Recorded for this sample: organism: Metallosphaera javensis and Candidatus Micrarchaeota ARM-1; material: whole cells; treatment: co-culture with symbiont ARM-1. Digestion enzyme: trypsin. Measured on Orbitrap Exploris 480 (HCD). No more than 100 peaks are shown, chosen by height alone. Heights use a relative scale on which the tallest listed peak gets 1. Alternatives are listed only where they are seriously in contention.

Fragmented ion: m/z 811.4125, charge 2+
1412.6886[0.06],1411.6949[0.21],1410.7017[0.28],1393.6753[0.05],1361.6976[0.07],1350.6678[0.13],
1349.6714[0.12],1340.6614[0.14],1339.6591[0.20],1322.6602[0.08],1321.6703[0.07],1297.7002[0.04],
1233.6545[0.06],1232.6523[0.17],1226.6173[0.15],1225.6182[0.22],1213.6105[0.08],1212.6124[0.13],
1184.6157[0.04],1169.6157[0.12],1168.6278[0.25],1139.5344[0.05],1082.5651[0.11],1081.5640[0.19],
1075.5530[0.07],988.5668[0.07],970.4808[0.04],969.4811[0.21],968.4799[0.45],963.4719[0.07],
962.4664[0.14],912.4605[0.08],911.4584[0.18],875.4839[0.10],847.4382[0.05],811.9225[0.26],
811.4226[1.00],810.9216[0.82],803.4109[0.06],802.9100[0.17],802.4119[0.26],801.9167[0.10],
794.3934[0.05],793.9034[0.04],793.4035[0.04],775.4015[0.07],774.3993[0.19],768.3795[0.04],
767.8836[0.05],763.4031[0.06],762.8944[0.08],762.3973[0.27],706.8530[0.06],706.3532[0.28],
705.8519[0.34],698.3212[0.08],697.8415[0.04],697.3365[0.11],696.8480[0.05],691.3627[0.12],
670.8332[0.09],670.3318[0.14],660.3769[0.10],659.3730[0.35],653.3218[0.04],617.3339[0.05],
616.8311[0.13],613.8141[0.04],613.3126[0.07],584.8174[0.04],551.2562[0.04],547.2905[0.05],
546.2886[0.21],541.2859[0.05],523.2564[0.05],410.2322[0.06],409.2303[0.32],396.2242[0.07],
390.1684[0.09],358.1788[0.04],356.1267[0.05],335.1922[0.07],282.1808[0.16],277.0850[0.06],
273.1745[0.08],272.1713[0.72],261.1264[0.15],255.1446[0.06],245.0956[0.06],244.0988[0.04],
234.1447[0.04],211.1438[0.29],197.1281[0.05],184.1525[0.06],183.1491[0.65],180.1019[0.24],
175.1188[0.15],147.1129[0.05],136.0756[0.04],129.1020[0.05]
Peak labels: {"762.3973": "y8", "802.4119": "prec-H2O++", "1232.6523": "y12", "802.9100": "prec-H2O++ isotope", "261.1264": "b2", "616.8311": "y12++", "691.3627": "y7", "875.4839": "y9", "390.1684": "b3", "335.1922": "y3", "1361.6976": "y13", "988.5668": "y10", "1233.6545": "y12 isotope", "803.4109": "prec-H2O++ 2nd isotope", "763.4031": "y8 isotope", "147.1129": "y1", "617.3339": "y12++ isotope", "129.1020": "y1-H2O", "197.1281": "b2-CH4SO", "234.1447": "y2", "1297.7002": "y13-CH4SO"}
Peptide: IM[Oxidation]EPM[Oxidation]LLAGEGITSK
Posterior probability: 99%
Modified residues: oxidation on M2 and oxidation on M5; Elemental formula: C69H120N16O24S2; Share of listed intensity explained: 15%; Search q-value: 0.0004; Order not fixed by the main ion series: I1-M2, P4-M5, G9-I12